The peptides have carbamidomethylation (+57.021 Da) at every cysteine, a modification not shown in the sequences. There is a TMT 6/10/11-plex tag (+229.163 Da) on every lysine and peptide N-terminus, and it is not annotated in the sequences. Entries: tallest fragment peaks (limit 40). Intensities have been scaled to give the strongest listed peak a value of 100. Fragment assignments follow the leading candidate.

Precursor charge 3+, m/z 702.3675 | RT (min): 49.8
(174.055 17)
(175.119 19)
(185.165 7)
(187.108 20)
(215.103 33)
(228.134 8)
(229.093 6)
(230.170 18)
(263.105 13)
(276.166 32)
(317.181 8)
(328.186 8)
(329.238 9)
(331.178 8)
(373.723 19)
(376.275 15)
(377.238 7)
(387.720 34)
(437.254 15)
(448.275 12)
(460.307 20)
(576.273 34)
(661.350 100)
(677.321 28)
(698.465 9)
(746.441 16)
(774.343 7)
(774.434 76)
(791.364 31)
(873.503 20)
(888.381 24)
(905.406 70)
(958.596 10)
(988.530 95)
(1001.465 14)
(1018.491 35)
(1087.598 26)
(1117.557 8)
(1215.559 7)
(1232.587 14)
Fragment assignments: y1 +R at 175.119 | y2 +T at 276.166 | y5 +GNE at 576.273 | y6 +T at 677.321 | y7 +N at 791.364 | y8 +N at 905.406 | y9 +L at 1018.491 | y10 +V at 1117.557 | y11 +D at 1232.587 | b1 +V at 329.238 | b4 +GGW(diox) at 661.350 | b5 +I at 774.434 | b6 +V at 873.503 | b7 +D at 988.530 | b8 +V at 1087.598 | y7-NH3 at 774.343 | y8-NH3 at 888.381 | y9-NH3 at 1001.465 | y11-NH3 at 1215.559 | a5 at 746.441 | internal-VD-CO at 187.108 | internal-VD at 215.103 | internal-LN at 228.134 | internal-NN at 229.093 | internal-IVD at 328.186 | tag ion at 230.170
Suggested sequence: VGGW(diox)IVDVLNNTGNETR, fairly confident
Elemental formula: C87[13C]4H146N25[15N]O31
Matched intensity: 79%
Bonds covered: 12 of 16
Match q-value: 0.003
Source protein: Serine hydroxymethyltransferase (glyA, A0ABX6NE86)
Protein's organism: Oceanidesulfovibrio marinus
Measured neutral mass: 2104.081 Da
Order not shown by the fragments: G2-W4, G13-E15

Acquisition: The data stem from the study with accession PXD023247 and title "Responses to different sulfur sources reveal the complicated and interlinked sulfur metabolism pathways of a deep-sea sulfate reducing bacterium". Sampled organism(s): Oceanidesulfovibrio marinus. Conditions of this sample: run type: fraction series; strain: CS1; material: cells. The peptides come from proteins digested with trypsin. Fragment spectra were generated by HCD and measured on Q Exactive Plus.